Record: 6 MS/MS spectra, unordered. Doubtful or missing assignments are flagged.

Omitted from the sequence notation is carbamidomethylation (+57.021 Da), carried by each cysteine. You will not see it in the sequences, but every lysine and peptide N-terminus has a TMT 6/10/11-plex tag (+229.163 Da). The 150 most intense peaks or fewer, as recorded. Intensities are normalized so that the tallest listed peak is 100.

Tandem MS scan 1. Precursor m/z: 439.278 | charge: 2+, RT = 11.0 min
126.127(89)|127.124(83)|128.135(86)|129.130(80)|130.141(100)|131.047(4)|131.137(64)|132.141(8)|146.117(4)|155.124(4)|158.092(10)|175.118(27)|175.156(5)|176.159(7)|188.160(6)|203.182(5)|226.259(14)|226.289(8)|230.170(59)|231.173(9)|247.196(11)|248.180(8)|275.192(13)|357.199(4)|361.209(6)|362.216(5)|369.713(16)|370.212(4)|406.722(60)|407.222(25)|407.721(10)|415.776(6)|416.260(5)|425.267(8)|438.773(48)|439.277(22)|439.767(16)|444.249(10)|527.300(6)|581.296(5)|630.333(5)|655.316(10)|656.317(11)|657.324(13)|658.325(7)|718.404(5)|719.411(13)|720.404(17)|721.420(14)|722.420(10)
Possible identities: no confident match

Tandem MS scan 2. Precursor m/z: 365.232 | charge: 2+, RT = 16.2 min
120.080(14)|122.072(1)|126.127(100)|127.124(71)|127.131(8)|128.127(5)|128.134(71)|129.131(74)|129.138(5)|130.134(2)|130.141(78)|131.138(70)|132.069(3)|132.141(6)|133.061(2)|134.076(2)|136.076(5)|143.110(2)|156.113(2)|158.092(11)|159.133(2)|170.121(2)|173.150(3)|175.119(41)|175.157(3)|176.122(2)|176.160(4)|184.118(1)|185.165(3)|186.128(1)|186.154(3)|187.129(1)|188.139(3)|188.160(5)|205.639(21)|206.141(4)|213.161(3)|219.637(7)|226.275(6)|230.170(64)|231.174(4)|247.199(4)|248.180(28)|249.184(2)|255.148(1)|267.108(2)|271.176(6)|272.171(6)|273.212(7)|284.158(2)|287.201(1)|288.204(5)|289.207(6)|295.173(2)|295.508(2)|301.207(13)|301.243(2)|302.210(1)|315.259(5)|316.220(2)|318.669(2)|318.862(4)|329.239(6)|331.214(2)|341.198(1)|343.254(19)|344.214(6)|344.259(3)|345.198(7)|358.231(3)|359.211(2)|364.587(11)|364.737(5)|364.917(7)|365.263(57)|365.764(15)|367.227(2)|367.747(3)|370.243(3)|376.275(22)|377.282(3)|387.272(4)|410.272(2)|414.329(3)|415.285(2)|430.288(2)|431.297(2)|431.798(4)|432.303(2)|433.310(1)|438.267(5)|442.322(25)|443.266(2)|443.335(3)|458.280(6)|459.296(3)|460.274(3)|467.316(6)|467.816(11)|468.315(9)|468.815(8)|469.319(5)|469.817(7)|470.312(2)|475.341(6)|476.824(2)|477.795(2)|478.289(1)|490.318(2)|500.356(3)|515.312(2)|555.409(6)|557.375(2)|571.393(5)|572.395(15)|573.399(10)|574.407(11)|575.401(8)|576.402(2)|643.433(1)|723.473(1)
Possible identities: unknown

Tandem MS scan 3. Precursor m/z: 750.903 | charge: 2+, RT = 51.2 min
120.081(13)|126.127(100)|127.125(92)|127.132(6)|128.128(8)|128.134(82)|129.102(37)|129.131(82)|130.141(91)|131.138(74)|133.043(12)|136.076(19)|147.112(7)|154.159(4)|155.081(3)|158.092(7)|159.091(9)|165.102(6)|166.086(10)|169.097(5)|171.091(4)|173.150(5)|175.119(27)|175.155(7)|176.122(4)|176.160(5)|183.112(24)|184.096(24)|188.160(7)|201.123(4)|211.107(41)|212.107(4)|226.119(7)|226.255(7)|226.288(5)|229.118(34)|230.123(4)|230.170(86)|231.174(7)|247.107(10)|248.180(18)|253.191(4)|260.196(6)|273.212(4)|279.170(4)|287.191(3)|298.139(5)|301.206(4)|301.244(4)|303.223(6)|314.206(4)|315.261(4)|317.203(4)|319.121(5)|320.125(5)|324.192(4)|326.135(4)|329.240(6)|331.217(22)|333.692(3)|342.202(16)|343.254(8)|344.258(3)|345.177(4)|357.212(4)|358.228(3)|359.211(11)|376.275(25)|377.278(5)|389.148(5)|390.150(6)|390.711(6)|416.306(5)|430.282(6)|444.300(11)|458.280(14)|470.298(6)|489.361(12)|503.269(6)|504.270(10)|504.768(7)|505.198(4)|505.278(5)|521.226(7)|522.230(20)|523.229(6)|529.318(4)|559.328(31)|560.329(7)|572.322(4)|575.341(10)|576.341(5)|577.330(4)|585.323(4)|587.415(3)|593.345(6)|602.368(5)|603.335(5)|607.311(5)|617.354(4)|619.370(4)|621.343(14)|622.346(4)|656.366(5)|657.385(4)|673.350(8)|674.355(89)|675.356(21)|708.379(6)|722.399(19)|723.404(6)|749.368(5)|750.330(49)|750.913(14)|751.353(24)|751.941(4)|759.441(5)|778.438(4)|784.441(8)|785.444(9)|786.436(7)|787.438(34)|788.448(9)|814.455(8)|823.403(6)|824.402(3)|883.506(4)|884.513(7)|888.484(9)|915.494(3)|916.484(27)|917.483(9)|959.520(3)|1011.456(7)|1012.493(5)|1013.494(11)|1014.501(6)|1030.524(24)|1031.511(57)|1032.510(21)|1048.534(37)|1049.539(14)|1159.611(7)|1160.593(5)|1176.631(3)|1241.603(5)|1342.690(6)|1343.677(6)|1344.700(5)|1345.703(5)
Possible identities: no peptide assigned

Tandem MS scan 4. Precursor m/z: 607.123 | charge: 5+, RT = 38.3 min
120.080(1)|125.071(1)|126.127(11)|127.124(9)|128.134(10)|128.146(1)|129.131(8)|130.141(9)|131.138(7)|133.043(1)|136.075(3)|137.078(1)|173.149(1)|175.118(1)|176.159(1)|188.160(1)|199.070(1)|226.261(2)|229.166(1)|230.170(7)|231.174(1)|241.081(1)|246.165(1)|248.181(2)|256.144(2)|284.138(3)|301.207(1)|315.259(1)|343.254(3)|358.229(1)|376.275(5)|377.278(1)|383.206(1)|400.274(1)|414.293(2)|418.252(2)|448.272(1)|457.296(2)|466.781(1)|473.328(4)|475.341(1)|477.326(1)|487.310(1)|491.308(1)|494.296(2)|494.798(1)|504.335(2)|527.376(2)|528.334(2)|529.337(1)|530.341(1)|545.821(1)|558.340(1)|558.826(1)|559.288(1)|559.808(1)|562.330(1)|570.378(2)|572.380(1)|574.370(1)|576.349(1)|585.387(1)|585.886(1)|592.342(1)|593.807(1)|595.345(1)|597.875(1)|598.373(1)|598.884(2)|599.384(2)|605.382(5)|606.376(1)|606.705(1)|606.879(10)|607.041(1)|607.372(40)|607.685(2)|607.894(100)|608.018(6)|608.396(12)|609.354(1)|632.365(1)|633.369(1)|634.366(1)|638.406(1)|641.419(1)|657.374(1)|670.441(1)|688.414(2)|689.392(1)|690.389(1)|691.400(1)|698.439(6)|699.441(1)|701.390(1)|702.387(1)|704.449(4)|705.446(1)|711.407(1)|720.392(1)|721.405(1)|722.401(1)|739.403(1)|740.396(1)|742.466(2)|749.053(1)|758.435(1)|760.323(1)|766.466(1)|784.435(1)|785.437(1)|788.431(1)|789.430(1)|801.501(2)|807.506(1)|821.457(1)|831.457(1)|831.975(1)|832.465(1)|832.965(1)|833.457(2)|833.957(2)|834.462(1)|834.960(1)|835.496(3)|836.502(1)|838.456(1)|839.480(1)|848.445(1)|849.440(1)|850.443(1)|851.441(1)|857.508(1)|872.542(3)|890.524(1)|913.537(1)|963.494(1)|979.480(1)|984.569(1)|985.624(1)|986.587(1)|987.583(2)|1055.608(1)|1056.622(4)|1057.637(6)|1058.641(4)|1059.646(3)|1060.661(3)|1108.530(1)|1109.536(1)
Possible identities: unknown

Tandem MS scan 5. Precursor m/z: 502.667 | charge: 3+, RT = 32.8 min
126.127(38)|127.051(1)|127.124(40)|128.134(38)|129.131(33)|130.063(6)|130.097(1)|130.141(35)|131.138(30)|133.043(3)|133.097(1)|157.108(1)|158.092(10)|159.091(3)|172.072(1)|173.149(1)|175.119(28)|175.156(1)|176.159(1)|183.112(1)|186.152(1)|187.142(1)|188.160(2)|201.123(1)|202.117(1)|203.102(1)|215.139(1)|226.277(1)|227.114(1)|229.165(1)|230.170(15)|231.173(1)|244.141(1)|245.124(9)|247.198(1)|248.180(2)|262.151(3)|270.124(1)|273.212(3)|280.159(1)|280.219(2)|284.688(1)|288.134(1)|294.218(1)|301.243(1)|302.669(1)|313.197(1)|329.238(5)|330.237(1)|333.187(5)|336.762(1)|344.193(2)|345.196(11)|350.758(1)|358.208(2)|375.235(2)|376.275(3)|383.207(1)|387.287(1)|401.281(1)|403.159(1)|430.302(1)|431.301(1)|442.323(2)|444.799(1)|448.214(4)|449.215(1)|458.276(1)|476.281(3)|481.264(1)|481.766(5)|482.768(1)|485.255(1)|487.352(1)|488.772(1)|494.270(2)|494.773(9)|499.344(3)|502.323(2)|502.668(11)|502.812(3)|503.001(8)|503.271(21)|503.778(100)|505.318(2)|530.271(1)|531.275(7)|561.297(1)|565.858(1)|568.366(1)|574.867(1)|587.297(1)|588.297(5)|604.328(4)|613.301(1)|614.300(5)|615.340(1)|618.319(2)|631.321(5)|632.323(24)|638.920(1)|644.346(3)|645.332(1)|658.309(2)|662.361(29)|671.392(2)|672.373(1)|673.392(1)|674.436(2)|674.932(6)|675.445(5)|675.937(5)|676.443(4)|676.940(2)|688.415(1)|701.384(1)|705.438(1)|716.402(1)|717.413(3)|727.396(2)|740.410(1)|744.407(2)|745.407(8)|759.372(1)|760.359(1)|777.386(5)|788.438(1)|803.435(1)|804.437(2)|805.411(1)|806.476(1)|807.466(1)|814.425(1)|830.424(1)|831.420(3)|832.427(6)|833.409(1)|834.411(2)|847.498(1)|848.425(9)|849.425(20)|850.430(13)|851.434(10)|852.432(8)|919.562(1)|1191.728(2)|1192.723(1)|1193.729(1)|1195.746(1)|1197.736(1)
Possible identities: unidentified

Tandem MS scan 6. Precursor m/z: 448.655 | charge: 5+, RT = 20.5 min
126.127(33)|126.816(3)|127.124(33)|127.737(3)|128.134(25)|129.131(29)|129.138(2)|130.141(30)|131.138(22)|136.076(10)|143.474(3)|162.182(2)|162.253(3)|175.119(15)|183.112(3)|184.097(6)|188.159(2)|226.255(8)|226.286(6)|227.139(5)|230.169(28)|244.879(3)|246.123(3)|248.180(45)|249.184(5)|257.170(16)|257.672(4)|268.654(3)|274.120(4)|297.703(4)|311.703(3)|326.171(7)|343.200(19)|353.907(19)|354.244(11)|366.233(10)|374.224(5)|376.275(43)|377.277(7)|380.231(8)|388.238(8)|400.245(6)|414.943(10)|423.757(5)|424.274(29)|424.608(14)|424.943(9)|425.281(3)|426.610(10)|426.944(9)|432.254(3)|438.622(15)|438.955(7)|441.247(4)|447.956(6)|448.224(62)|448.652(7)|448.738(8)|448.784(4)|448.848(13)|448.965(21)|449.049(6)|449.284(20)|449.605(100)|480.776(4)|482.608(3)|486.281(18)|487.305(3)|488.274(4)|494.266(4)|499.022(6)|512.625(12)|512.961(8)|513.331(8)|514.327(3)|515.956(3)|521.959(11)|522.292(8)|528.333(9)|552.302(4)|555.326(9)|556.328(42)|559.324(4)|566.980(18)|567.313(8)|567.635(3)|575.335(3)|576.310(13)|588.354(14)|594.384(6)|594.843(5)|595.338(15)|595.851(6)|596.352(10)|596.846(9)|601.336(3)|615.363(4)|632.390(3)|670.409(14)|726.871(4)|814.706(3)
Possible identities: unknown

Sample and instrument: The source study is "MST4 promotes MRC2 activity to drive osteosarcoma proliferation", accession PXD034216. In terms of species, the sample is from Homo sapiens. Experimental condition: strain: SaOS-2; material: osteosarcoma cells; tmt mix: MST4 overexpression and empty vector control, three replicates each. The digesting enzyme was trypsin. Instrument and fragmentation method: Orbitrap Fusion, HCD.